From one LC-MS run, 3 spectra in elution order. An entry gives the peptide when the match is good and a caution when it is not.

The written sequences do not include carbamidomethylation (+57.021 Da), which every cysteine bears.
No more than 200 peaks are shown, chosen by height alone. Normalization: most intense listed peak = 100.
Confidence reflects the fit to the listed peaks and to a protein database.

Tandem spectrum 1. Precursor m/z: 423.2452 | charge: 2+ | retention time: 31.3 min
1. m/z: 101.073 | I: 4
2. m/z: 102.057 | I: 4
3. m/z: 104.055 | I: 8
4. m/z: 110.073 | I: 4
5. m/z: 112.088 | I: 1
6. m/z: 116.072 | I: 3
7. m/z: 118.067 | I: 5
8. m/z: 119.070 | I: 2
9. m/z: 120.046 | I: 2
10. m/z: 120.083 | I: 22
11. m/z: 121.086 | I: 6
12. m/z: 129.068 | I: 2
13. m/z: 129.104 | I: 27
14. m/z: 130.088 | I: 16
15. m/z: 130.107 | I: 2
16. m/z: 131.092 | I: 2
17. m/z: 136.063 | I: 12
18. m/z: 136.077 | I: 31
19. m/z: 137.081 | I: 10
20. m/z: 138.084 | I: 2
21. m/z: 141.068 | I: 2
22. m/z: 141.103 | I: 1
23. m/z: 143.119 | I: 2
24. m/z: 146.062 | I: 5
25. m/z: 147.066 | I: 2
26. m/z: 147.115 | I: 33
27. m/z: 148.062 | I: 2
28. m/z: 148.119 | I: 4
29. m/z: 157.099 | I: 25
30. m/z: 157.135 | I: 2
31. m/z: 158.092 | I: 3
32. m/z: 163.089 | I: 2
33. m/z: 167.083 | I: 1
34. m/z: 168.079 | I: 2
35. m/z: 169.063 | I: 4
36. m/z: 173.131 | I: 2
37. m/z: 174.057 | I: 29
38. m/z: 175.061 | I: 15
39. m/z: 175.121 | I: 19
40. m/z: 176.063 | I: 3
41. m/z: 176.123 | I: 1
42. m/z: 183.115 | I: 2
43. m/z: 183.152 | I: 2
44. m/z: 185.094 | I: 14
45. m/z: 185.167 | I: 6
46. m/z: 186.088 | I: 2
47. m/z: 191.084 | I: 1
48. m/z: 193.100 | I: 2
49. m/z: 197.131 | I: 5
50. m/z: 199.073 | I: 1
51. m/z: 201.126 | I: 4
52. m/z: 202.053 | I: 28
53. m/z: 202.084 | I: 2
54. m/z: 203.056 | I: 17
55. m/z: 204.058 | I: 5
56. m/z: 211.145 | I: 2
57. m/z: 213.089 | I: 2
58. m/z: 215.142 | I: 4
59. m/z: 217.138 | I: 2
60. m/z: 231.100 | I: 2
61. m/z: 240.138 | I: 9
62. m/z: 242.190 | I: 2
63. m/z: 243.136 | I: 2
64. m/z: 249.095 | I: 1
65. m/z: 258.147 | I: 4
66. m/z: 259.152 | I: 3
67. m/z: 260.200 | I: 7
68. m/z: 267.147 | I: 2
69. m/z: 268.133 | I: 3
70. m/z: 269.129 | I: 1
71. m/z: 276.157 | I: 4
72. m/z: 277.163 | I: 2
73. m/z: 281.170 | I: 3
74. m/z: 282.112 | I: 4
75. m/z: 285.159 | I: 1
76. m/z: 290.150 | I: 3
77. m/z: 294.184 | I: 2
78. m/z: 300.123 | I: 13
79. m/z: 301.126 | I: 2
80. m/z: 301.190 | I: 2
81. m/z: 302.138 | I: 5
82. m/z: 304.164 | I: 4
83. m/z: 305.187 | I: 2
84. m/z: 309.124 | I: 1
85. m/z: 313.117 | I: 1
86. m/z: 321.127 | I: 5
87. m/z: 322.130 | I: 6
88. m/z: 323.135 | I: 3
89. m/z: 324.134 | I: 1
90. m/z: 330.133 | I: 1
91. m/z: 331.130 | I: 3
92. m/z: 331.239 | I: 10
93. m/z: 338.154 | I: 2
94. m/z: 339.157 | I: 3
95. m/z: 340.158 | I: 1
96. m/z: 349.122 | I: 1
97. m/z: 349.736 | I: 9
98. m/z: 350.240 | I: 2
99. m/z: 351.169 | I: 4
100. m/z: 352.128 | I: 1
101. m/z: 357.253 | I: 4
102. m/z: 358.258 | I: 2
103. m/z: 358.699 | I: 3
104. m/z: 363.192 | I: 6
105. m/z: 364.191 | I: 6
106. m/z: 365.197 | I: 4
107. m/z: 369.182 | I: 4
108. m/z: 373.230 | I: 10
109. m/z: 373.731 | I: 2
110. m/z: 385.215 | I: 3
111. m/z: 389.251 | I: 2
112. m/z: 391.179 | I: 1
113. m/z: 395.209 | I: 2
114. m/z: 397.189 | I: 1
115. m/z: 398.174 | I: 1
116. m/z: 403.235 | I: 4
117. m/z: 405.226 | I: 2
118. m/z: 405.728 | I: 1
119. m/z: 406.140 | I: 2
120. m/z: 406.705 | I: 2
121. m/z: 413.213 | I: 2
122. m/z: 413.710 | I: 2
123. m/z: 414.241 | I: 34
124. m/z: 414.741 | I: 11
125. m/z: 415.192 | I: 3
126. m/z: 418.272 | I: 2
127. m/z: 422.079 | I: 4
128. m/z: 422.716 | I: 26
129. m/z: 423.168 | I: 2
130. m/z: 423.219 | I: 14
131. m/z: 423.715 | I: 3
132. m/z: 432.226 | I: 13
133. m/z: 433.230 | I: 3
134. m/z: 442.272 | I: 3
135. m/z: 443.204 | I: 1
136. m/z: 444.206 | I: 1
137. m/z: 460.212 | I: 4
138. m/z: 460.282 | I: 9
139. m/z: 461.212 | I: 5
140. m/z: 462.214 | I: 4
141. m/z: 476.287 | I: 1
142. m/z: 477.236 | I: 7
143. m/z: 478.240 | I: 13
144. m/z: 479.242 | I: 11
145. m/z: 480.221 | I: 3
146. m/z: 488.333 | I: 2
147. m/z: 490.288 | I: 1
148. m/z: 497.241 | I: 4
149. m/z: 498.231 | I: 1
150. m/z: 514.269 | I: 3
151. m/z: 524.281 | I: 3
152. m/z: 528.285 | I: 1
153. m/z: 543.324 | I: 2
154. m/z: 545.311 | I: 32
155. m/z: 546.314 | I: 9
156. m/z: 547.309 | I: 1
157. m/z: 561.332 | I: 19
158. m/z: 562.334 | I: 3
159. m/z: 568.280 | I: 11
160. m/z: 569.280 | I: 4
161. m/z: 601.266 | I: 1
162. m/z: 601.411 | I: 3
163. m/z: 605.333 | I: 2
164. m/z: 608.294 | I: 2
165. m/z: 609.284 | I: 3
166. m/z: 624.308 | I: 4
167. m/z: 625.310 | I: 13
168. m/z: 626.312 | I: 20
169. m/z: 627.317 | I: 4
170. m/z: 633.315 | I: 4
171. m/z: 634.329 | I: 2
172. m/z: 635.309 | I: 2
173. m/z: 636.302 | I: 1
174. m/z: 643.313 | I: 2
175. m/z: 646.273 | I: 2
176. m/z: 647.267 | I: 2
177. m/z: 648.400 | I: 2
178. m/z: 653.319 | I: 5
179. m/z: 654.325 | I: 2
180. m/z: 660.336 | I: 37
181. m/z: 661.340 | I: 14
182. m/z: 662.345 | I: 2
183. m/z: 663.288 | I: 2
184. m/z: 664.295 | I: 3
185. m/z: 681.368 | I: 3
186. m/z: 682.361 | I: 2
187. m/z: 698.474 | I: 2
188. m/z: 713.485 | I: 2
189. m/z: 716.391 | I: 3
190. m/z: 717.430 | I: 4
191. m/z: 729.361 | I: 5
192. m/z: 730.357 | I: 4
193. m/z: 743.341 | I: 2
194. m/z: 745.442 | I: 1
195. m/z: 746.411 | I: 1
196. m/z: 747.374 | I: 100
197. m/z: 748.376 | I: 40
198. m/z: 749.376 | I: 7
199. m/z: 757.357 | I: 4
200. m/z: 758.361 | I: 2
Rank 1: QGVTEALK
Estimated confidence: 0.95
Explained intensity: 20%
Measured neutral mass: 844.476 Da
Order not shown by the fragments: none
Peak identities:
| m/z | ion |
|---|---|
| 101.073 | a1 |
| 102.057 | Imm-E |
| 129.104 | y1-H2O |
| 130.088 | y1-NH3 |
| 130.107 | y1-H2O isotope |
| 131.092 | y1-NH3 isotope |
| 147.115 | y1 |
| 148.119 | y1 isotope |
| 158.092 | a2 |
| 168.079 | b2-H2O |
| 169.063 | b2-NH3 |
| 186.088 | b2 |
| 242.190 | y2-H2O |
| 260.200 | y2 |
| 267.147 | b3-H2O |
| 268.133 | b3-NH3 |
| 281.170 | y5++ |
| 285.159 | b3 |
| 331.239 | y3 |
| 369.182 | b4-NH3 |
| 414.241 | precursor-H2O++ |
| 414.741 | precursor-H2O++ isotope |
| 442.272 | y4-H2O |
| 460.282 | y4 |
| 497.241 | b5-H2O |
| 498.231 | b5-NH3 |
| 543.324 | y5-H2O |
| 561.332 | y5 |
| 562.334 | y5 isotope |
| 568.280 | b6-H2O |
| 569.280 | b6-H2O isotope |
| 681.368 | b7-H2O |
| 717.430 | y7 |

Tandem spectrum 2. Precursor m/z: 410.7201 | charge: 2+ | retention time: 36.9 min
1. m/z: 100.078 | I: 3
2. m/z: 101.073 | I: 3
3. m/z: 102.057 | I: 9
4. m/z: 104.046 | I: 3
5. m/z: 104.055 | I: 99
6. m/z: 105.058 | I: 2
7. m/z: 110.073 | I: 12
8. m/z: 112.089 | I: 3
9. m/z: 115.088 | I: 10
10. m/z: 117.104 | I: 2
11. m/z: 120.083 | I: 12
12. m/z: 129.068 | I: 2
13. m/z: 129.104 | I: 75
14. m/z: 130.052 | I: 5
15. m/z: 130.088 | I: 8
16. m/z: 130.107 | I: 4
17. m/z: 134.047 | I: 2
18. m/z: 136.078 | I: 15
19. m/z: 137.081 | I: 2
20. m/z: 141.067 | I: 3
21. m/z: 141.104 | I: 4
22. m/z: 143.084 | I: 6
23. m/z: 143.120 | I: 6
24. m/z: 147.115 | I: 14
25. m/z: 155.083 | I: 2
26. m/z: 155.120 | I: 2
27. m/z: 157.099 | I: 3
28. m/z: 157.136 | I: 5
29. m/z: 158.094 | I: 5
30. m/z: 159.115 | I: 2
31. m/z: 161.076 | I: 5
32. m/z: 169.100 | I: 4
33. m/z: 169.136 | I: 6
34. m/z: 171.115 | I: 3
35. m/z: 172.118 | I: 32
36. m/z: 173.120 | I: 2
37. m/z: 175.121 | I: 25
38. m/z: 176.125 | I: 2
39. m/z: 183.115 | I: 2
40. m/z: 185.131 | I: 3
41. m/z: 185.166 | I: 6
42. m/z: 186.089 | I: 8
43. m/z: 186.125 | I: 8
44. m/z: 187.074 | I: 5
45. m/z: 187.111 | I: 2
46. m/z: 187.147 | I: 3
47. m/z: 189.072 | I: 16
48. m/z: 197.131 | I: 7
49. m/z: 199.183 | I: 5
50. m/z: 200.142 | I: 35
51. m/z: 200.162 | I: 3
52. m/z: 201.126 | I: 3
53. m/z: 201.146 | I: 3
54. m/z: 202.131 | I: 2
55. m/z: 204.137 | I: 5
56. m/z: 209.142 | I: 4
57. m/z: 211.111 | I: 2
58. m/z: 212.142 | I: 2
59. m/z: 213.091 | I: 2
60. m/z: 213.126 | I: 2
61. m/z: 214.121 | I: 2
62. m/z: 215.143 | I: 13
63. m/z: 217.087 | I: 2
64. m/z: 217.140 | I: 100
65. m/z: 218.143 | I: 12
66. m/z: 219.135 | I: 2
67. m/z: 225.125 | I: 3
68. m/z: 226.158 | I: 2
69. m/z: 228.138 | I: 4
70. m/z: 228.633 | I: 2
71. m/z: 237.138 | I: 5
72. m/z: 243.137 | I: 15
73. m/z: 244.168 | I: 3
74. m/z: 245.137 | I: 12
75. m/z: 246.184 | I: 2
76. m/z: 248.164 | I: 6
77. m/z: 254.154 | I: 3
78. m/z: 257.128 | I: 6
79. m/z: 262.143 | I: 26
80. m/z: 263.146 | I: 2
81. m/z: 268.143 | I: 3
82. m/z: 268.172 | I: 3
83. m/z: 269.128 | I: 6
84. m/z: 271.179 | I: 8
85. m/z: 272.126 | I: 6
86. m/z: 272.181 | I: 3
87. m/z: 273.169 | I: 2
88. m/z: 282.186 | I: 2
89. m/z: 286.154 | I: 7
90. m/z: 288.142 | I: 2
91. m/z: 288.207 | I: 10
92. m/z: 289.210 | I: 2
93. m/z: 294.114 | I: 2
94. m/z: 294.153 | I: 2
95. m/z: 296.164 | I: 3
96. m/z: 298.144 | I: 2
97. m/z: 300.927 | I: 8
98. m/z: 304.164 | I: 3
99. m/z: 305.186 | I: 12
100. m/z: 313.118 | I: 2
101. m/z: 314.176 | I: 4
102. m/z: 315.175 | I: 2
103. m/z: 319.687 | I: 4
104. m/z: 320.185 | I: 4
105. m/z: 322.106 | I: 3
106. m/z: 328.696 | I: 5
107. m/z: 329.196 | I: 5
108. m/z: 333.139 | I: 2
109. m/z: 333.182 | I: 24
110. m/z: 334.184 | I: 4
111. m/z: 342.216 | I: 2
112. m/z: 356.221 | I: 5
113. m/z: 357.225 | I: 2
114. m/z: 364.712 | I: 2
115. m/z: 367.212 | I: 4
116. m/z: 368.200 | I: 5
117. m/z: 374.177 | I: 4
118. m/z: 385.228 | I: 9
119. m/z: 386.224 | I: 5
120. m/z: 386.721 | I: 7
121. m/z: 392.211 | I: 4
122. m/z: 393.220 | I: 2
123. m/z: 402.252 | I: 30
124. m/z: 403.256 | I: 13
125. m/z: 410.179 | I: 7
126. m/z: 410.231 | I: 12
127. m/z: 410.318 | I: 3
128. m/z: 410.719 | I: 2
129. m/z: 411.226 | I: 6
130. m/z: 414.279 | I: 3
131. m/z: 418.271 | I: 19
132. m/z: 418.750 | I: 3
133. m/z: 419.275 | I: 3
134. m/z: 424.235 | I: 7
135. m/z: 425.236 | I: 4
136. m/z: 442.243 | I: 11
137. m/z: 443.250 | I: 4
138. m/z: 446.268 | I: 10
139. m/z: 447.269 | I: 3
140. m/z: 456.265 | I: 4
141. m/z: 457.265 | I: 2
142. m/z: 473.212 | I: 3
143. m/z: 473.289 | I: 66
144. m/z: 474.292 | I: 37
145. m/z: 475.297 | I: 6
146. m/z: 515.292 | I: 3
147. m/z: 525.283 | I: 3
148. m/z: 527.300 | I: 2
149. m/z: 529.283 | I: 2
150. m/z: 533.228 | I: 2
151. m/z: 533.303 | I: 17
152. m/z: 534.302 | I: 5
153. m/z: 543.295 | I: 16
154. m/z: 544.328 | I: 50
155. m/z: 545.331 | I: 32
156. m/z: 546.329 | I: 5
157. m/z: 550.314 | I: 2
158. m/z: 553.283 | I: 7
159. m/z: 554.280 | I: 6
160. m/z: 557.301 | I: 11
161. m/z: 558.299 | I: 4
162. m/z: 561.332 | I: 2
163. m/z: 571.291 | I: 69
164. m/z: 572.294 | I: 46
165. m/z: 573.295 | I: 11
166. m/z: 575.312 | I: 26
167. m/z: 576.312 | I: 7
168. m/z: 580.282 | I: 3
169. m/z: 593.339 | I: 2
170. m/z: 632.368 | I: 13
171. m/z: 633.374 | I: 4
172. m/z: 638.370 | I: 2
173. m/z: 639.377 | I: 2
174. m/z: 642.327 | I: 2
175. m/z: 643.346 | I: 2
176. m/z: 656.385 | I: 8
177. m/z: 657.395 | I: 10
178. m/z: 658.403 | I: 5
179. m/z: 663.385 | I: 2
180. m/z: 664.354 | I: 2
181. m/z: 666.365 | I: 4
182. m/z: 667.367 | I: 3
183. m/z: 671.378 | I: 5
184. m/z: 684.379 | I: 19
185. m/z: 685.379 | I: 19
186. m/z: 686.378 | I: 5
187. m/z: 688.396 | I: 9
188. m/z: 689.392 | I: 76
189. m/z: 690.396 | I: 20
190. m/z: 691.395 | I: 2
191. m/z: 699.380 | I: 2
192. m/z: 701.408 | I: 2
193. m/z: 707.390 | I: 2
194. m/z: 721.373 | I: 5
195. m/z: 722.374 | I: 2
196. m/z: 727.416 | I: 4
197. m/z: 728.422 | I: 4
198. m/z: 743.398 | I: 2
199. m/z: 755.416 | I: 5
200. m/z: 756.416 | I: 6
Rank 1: unassigned
Measured neutral mass: 819.426 Da

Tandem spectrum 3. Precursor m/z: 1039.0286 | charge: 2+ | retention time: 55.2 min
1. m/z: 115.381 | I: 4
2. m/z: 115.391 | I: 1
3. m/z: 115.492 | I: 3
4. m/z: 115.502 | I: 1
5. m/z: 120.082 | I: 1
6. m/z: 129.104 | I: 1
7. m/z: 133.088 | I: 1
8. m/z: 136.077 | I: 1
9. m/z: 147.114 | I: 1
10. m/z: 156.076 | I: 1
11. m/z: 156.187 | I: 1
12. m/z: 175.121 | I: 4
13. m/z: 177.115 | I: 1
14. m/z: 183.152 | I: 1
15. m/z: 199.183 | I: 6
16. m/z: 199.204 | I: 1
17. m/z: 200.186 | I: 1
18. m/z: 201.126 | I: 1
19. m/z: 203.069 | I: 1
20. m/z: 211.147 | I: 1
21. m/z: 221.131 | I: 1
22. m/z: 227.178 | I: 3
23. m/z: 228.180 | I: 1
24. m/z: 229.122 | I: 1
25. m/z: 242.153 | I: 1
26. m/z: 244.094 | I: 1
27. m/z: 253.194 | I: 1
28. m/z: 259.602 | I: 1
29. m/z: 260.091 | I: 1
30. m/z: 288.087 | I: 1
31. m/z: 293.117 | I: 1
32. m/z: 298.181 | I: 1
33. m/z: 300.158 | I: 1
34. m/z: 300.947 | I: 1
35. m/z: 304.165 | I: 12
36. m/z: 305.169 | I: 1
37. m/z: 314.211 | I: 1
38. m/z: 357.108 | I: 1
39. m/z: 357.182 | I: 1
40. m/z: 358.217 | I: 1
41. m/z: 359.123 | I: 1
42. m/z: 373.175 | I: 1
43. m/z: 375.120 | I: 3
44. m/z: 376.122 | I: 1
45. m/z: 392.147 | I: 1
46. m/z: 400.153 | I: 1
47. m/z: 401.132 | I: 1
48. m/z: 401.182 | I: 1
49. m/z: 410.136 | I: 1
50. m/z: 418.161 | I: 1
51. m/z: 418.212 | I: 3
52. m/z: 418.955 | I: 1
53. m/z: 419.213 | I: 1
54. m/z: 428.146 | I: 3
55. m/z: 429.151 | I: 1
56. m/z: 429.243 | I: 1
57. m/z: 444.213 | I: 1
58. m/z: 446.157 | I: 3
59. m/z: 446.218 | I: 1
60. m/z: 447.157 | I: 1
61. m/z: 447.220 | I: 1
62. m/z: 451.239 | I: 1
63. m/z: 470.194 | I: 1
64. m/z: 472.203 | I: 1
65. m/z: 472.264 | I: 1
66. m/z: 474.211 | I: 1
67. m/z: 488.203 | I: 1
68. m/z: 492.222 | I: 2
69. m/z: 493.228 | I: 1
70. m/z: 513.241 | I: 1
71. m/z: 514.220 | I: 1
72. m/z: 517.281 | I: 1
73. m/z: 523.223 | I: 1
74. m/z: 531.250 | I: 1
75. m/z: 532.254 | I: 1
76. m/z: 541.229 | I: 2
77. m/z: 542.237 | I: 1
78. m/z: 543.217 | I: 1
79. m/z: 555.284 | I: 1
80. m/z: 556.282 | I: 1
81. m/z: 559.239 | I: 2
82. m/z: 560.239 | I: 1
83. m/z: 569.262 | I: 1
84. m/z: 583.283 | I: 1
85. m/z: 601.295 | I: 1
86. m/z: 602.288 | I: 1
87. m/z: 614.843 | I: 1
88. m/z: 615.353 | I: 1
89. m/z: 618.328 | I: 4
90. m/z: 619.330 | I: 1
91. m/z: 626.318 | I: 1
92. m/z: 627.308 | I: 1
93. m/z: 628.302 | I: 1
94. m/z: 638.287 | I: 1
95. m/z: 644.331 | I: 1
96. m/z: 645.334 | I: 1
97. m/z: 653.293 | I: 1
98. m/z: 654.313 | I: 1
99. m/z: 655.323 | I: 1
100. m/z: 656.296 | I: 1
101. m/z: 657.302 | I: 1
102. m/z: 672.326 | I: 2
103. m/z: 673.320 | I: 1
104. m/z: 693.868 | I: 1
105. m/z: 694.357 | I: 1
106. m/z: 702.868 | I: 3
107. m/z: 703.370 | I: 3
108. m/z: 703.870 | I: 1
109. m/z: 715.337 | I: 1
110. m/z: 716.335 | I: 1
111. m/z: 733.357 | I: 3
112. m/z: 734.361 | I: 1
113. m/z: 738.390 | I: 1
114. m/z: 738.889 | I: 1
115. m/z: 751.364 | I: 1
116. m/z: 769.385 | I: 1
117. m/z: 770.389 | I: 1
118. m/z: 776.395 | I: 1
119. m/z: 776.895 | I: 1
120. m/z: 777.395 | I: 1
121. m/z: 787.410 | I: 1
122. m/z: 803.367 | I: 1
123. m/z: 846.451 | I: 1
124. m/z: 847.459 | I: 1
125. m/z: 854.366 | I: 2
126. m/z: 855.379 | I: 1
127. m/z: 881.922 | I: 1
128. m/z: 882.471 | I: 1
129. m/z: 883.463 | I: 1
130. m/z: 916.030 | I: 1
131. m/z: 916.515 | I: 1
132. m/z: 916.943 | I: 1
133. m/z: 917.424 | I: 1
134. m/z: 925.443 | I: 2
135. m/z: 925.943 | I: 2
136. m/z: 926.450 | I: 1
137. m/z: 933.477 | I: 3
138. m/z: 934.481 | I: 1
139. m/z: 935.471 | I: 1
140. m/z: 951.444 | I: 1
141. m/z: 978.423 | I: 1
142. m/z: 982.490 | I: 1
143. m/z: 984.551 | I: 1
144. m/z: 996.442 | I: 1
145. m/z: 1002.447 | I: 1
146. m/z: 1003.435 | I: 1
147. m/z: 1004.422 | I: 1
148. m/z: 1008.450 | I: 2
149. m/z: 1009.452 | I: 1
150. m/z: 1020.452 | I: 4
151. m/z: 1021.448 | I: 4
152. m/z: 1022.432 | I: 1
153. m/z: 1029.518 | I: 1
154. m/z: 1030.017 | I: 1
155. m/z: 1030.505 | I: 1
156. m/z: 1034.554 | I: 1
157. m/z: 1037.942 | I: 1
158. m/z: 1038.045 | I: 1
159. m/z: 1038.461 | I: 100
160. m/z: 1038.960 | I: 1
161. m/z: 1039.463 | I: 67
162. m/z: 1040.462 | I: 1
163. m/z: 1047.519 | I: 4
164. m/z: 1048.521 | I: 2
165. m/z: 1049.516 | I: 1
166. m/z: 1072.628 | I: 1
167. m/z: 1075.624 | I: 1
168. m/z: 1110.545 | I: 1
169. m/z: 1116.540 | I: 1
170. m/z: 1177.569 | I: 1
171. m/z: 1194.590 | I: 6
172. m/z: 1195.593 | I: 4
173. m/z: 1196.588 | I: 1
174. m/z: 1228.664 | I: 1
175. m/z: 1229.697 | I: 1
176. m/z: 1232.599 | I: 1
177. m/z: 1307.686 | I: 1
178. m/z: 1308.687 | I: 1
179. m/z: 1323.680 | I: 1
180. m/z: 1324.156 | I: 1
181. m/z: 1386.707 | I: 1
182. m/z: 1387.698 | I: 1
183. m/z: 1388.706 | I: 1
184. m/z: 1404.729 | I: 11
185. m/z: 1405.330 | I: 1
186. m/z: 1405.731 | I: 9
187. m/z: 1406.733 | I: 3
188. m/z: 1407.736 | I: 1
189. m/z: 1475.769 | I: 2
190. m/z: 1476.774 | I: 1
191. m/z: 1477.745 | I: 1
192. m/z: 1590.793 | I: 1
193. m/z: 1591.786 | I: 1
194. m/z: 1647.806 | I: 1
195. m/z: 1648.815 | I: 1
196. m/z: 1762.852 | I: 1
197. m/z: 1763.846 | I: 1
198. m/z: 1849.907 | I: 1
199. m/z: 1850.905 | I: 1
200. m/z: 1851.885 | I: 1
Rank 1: none found
Measured neutral mass: 2076.043 Da

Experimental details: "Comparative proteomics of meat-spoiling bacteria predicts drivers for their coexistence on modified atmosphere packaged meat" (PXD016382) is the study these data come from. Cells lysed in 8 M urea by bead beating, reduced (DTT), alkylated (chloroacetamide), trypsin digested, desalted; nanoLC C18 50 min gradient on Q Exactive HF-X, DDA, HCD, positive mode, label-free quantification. Cleavage enzyme: trypsin. Instrument and fragmentation method: Q Exactive HF-X, HCD.